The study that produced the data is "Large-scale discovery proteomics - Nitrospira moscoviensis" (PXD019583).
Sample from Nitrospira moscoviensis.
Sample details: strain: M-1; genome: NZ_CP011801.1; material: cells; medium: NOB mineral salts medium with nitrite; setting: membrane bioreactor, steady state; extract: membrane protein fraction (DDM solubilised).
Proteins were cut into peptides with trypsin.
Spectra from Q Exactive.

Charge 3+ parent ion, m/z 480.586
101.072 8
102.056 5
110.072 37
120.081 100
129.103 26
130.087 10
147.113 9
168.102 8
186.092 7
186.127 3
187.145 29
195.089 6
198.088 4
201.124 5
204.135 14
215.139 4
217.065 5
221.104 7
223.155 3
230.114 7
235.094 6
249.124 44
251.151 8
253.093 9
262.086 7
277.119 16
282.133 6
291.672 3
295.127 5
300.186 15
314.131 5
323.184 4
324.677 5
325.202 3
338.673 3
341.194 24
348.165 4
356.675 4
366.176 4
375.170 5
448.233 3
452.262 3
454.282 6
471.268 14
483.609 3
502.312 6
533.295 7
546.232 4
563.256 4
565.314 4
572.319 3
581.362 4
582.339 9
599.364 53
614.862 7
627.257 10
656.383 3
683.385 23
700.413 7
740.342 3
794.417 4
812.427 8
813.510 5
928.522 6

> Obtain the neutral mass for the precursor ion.
The expression (m/z − 1.00728) × 3 evaluates to 1438.736 Da.

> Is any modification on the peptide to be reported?
Yes, the peptide is modified: oxidation on M1.

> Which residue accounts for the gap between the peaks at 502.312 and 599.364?
It works out to 97.052, which fits proline (P) (residue mass 97.053).

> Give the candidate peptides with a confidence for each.
#1 M[Oxidation]NLHDLTPARGAK: 99%

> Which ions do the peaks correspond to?
Imm-H 110.072, y1-H2O 129.103, y1-NH3 130.087, y1 147.113, b2-CH4SO 198.088, y2-NH3 201.124, b2 262.086, y6-NH3++ 291.672, y6++ 300.186, b5++ 314.131, int(LHD) 366.176, b3 375.170, b4-CH4SO 448.233, y5 502.312, y10++ 533.295, b5-CH4SO 563.256, y6-NH3 582.339, y6 599.364, b5 627.257, y7-NH3 683.385, y7 700.413, b6 740.342, y9 928.522